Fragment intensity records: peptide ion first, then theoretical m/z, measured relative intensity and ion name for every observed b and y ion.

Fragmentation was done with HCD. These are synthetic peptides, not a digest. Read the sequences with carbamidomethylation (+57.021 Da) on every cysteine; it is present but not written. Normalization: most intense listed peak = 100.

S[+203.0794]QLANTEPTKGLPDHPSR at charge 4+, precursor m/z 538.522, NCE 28
175.119 7 y1
354.675 26 y6 2+
359.204 14 y3
496.263 50 y4
578.304 19 y16 3+
602.825 29 y11 2+
667.347 7 y12 2+
708.342 41 y6
717.870 20 y13 2+
774.892 53 y14 2+
810.410 94 y15 2+
866.952 100 y16 2+
878.448 16 y8
1204.643 12 y11

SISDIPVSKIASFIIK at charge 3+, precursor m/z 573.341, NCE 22
201.123 14 b2
601.879 6 y11 2+
658.421 4 y12 2+
715.935 3 y13 2+
759.451 100 y14 2+

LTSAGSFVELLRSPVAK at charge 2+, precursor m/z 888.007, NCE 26
147.113 29 y1
215.139 14 b2
218.150 42 y2
302.171 3 b3
373.208 4 b4
414.271 32 y4
501.303 38 y5
517.262 5 b6
657.404 53 y6
664.330 3 b7
673.396 13 y12 2+
681.375 3 b13 2+
701.906 19 y13 2+
729.901 4 b14 2+
737.425 29 y14 2+
763.398 15 b8
770.488 35 y7
779.435 10 b15 2+
780.941 100 y15 2+
814.954 17 b16 2+
831.465 40 y16 2+
883.572 33 y8
892.441 15 b9
1005.525 11 b10
1012.615 55 y9
1111.683 39 y10
1118.609 6 b11
1258.752 26 y11
1274.710 29 b12
1345.784 21 y12
1361.742 21 b13
1402.805 22 y13
1473.842 4 y14
1557.864 18 b15
1560.874 10 y15
1628.901 16 b16

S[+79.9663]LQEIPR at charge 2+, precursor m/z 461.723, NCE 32
175.119 10 y1
272.172 48 y2
321.682 5 y5 2+
378.224 1 y6 2+
385.256 27 y3
409.148 2 b3
514.298 100 y4
538.191 1 b4
642.357 66 y5
755.441 10 y6

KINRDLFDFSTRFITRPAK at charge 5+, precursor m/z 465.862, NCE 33
147.113 15 y1
158.105 1 y3 2+
218.150 3 y2
242.186 2 b2
256.669 2 b4 2+
314.182 10 b5 2+
315.203 13 y3
343.221 2 y6 2+
370.724 5 b6 2+
392.900 3 y10 3+
416.756 2 y7 2+
441.923 38 y11 3+
444.259 7 b7 2+
480.265 11 y12 3+
498.600 3 b12 3+
501.772 21 b8 2+
529.288 4 y13 3+
545.330 19 y9 2+
572.352 15 y5
588.846 100 y10 2+
619.000 2 b15 3+
627.357 2 b5
657.358 7 y16 3+
662.380 76 y11 2+
695.373 48 y17 3+
719.894 92 y12 2+
740.441 2 b6
793.428 19 y13 2+
832.504 4 y7
849.970 1 y14 2+
985.534 2 y16 2+

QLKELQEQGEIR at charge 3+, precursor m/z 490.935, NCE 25
175.119 9 y1
242.150 5 b2
288.203 28 y2
301.666 7 y5 2+
306.689 2 b5 2+
366.188 5 y6 2+
370.719 5 b6 2+
417.246 9 y3
430.217 3 y7 2+
435.240 10 b7 2+
474.267 100 y4
499.287 7 b4
592.301 10 b10 2+
602.326 50 y5
612.372 14 b5
615.328 24 y10 2+
671.870 9 y11 2+
731.368 48 y6
740.430 5 b6
859.427 2 y7
869.473 5 b7

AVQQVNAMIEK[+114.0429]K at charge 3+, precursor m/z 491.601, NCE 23
147.113 12 y1
171.113 41 b2
299.171 12 b3
316.192 22 y4 2+
381.713 24 y5 2+
389.251 23 y2
417.231 9 y6 2+
427.230 11 b4
474.253 14 y7 2+
518.293 74 y3
523.787 12 y8 2+
526.298 11 b5
587.816 24 y9 2+
631.377 100 y4
640.341 16 b6
651.845 79 y10 2+
711.378 59 b7
762.418 35 y5
833.455 15 y6
842.419 16 b8
947.498 9 y7
1046.566 5 y8

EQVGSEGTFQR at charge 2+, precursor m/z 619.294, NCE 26
175.119 6 y1
258.108 39 b2
303.178 6 y2
357.177 8 b3
412.698 2 y7 2+
414.198 1 b4
441.209 2 y8 2+
450.246 11 y3
490.743 22 y9 2+
551.294 6 y4
554.773 2 y10 2+
608.315 41 y5
630.273 1 b6
737.358 25 y6
824.390 23 y7
881.411 100 y8
980.480 61 y9

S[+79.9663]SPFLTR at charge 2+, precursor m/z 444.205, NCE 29
175.119 8 y1
255.038 9 b2
276.167 21 y2
317.190 29 y5 2+
360.706 1 y6 2+
389.251 51 y3
536.319 100 y4
633.372 41 y5

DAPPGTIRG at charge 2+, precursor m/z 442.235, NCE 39
187.071 5 b2
232.140 2 y2
300.677 39 y6 2+
345.224 2 y3
349.203 21 y7 2+
446.272 4 y4
503.294 25 y5
600.346 100 y6
697.399 12 y7

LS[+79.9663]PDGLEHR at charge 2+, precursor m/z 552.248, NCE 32
175.119 31 y1
281.090 22 b2
306.167 16 y5 2+
312.178 52 y2
363.680 3 y6 2+
412.206 66 y7 2+
441.220 40 y3
554.305 15 y4
611.326 100 y5
726.353 96 y6
823.406 61 y7

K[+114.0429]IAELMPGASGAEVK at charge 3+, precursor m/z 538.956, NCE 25
147.113 2 y1
246.181 3 y2
356.229 1 b2
408.217 100 y9 2+
427.266 1 b3
473.737 2 y10 2+
503.282 4 y5
556.309 4 b4
590.314 7 y6
661.352 4 y7
669.393 40 b5
718.373 14 y8
800.433 34 b6
815.426 43 y9

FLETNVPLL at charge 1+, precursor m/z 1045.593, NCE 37
245.186 19 y2
261.160 100 b2
342.239 37 y3
390.202 31 b3
441.307 3 y4
491.250 11 b4
605.293 7 b5
704.361 6 b6